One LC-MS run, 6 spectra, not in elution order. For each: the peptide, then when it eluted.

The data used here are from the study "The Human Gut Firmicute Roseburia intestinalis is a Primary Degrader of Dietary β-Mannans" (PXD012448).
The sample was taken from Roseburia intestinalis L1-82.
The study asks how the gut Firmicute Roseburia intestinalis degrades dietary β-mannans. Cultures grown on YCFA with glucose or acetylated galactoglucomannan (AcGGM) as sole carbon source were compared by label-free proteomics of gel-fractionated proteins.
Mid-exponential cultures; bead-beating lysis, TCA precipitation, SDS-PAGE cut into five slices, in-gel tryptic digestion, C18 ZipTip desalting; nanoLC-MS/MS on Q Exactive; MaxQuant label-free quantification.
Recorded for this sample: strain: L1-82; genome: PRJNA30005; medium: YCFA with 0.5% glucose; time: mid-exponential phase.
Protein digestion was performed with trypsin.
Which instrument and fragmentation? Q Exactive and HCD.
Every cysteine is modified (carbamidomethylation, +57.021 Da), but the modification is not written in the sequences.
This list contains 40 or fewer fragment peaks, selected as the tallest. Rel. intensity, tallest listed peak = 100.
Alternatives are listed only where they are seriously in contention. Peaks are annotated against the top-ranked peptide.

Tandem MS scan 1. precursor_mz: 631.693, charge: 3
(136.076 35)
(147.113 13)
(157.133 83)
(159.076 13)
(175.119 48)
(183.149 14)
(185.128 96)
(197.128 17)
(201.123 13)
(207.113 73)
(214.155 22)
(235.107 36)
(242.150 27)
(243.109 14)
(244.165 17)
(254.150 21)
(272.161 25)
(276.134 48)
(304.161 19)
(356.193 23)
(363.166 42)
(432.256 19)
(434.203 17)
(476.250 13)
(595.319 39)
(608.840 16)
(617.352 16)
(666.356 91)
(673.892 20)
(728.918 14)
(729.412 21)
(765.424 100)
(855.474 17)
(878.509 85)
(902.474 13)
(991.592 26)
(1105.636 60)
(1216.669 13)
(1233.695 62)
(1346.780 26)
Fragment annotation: {"136.076": "immonium Y", "157.133": "a2", "159.076": "AS internal", "175.119": "y1", "185.128": "b2", "207.113": "SF-CO internal", "214.155": "QI-CO internal", "235.107": "SF internal", "242.150": "QI internal", "243.109": "QN internal", "244.165": "a3", "254.150": "b3-H2O", "272.161": "b3", "276.134": "FQ internal", "304.161": "y2", "356.193": "IQN internal", "363.166": "SFQ internal", "432.256": "y3", "434.203": "ASFQ internal", "476.250": "SFQI internal", "595.319": "y4", "608.840": "y10-NH3++", "617.352": "y10++", "666.356": "y5", "673.892": "y11++", "728.918": "y12-H2O++", "729.412": "y12-NH3++", "765.424": "y6", "878.509": "y7", "902.474": "b8", "991.592": "y8", "1105.636": "y9", "1216.669": "y10-NH3", "1233.695": "y10", "1346.780": "y11"}
Top candidate: IASFQIQNLLVAYKER
Confidence: 0.99
RT (min): 44.7

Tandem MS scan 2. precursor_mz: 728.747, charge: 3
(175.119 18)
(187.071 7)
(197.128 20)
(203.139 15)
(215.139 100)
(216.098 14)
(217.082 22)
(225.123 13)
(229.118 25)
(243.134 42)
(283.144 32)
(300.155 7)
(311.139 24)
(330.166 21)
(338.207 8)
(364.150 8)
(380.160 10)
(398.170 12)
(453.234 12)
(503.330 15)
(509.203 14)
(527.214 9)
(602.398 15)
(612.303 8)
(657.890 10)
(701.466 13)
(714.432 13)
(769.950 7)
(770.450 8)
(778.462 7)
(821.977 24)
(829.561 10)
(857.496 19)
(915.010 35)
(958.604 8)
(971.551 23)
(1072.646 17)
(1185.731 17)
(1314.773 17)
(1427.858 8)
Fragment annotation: {"175.119": "y1", "187.071": "DA internal", "215.139": "a2", "216.098": "SQ internal", "225.123": "b2-H2O", "229.118": "ID internal", "243.134": "b2", "300.155": "IDA internal", "338.207": "b3-H2O", "453.234": "b4-H2O", "503.330": "y4", "602.398": "y5", "657.890": "y11++", "701.466": "y6", "714.432": "y12++", "769.950": "y13-NH3++", "770.450": "y13-NH3++ iso1", "778.462": "y13++", "821.977": "y14++", "829.561": "y7", "857.496": "y15++", "915.010": "y16++", "958.604": "y8", "971.551": "y17++", "1072.646": "y9", "1185.731": "y10", "1314.773": "y11", "1427.858": "y12"}
Top candidate: EIIDASQLELNEKVVSIKR
Confidence: 0.99
RT (min): 32.9

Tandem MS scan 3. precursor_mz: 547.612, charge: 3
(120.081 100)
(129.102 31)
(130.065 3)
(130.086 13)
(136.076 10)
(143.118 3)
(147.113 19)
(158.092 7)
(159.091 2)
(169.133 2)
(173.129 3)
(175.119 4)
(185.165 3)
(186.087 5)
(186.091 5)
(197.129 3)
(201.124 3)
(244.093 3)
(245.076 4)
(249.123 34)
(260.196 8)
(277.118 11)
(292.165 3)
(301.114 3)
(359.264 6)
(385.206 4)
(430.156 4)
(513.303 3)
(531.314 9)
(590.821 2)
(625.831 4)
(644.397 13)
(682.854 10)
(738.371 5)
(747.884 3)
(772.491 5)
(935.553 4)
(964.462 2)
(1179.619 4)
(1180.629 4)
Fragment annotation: {"120.081": "immonium F", "129.102": "y1-H2O", "130.086": "y1-NH3", "136.076": "immonium Y", "147.113": "y1", "158.092": "NA-CO internal", "186.087": "NA internal", "244.093": "EN internal", "245.076": "DE internal", "249.123": "a2", "260.196": "y2", "277.118": "b2", "292.165": "YK internal", "301.114": "NAD internal", "359.264": "y3", "385.206": "LGDV internal", "430.156": "ENAD internal", "513.303": "y5-H2O", "531.314": "y5", "625.831": "y11++", "644.397": "y6", "682.854": "y12++", "738.371": "y13-H2O++", "772.491": "y7", "935.553": "y8", "1179.619": "y10", "1180.629": "y10 iso1"}
Top candidate: FENADEYKLGDVIK
Confidence: 0.99
RT (min): 28.7

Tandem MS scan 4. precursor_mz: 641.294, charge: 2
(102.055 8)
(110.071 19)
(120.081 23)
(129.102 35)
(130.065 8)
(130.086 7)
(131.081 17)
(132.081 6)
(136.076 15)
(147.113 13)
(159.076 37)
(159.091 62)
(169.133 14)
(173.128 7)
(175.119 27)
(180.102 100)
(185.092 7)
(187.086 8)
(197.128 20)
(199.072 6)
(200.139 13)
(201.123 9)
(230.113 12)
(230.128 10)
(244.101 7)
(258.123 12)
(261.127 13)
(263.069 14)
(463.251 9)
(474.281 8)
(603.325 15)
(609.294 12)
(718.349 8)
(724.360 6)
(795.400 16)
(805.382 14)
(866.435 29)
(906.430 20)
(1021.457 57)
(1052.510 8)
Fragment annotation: {"102.055": "immonium E", "159.091": "immonium W", "175.119": "y1", "197.128": "b2-CH4SO", "261.127": "b2", "474.281": "y3", "603.325": "y4", "609.294": "prec-CH4SO++", "718.349": "y5", "805.382": "y6", "906.430": "y7", "1021.457": "y8"}
Top candidate: LM[Oxidation]DTSDEWIR
Confidence: 0.99
RT (min): 25.7

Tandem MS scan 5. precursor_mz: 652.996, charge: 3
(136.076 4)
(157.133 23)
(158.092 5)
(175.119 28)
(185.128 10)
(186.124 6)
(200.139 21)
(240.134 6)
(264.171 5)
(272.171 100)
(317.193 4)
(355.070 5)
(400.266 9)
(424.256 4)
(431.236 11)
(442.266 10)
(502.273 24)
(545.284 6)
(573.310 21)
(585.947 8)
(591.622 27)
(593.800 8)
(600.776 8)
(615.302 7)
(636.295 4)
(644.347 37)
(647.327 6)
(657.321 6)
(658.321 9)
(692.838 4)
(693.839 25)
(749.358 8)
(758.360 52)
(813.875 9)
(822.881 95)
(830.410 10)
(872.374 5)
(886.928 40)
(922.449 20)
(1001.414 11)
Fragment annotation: {"157.133": "a2", "158.092": "y1-NH3", "175.119": "y1", "185.128": "b2", "200.139": "AK internal", "317.193": "y3", "424.256": "b4-H2O", "431.236": "y4", "442.266": "b4", "502.273": "y5", "573.310": "y6", "591.622": "y17+++", "593.800": "y12++", "615.302": "y18+++", "644.347": "y7", "657.321": "b12++", "658.321": "y13++", "692.838": "b13++", "693.839": "y14++", "749.358": "y15-H2O++", "758.360": "y15++", "813.875": "y16-H2O++", "822.881": "y16++", "830.410": "y9", "886.928": "y17++", "922.449": "y18++"}
Top candidate: LAKEEAEREAADAAANAAR
Confidence: 0.99
RT (min): 17.0

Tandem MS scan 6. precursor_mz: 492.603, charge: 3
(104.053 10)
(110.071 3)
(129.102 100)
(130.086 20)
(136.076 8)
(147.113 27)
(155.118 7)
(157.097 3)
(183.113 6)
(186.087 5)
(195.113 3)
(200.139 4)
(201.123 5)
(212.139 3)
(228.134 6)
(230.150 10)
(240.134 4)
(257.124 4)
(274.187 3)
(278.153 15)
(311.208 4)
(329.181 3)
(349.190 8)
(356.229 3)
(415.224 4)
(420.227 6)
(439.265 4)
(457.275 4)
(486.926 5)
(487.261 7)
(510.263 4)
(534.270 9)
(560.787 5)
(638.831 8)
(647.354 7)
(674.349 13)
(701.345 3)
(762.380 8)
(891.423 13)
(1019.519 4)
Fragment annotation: {"104.053": "immonium M", "129.102": "y1-H2O", "130.086": "y1-NH3", "147.113": "y1", "157.097": "GV internal", "183.113": "b2-NH3", "186.087": "NA internal", "200.139": "b2", "201.123": "VT internal", "212.139": "TK-H2O internal", "228.134": "IN internal", "230.150": "TK internal", "240.134": "b3-NH3", "257.124": "NAA internal", "278.153": "y2", "329.181": "AGVT internal", "349.190": "y3", "356.229": "b4", "415.224": "b8++", "420.227": "y4", "439.265": "b5-H2O", "457.275": "b5", "486.926": "prec-NH3+++", "487.261": "prec-NH3+++ iso1", "510.263": "y9++", "534.270": "y5", "560.787": "y10++", "638.831": "y12++", "647.354": "y6", "674.349": "y13++", "762.380": "y7", "891.423": "y8", "1019.519": "y9"}
Top candidate: KAGVTKEDINAAMK
Confidence: 0.99
RT (min): 13.7